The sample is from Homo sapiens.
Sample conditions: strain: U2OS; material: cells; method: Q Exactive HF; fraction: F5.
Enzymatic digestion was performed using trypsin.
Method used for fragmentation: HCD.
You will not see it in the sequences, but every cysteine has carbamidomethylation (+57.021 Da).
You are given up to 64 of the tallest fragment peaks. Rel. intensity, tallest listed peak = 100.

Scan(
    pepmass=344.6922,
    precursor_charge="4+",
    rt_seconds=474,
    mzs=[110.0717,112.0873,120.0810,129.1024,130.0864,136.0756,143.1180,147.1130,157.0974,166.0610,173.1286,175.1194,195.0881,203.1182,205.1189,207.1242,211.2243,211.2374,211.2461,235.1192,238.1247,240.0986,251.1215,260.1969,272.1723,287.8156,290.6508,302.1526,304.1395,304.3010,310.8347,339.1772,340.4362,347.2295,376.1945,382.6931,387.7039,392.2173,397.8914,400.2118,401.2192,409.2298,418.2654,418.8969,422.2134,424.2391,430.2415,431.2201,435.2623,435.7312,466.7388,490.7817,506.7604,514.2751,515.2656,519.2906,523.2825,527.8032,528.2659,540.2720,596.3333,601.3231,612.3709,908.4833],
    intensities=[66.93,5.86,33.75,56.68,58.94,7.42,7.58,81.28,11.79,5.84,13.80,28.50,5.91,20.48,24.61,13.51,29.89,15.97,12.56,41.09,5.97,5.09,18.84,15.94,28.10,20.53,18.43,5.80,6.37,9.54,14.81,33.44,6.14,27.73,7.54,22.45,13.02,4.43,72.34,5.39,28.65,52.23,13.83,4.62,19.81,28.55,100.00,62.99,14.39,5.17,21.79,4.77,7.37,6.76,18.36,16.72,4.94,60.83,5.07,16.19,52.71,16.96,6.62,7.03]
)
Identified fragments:
147.1130 y1 +K
260.1969 y2 +L
347.2295 y3 +S
418.2654 y4 +A
612.3709 y6 +PP
435.2623 y8^2 +TR
527.8032 y10^2 +GQ
596.3333 y11^2 +H
397.8914 y11^3
430.2415 y12^3 +P
382.6931 b7^2
431.2201 b8^2 +P
287.8156 b8^3
515.2656 b10^2 +PA
129.1024 y1-H2O
130.0864 y1-NH3
490.7817 y9-NH3^2
519.2906 y10-NH3^2
304.1395 b3-H2O
422.2134 b8-H2O^2
157.0974 a2
340.4362 parent-NH3^4
195.0881 internal HG
207.1242 internal PH-CO
235.1192 internal PH
110.0717 imm(H)
112.0873 imm(R-NH3)
Leading candidate: SPHGQTRPPASLK (0.99)
Molecular formula: C59H98N20O18
Calculated monoisotopic mass: 1374.7368 Da
Share of listed intensity explained: 61%
Protein match: Protein ECT2 (ECT2, Q9H8V3)
Organism: Homo sapiens
Order not fixed by the main ion series: G4-Q5, T6-R7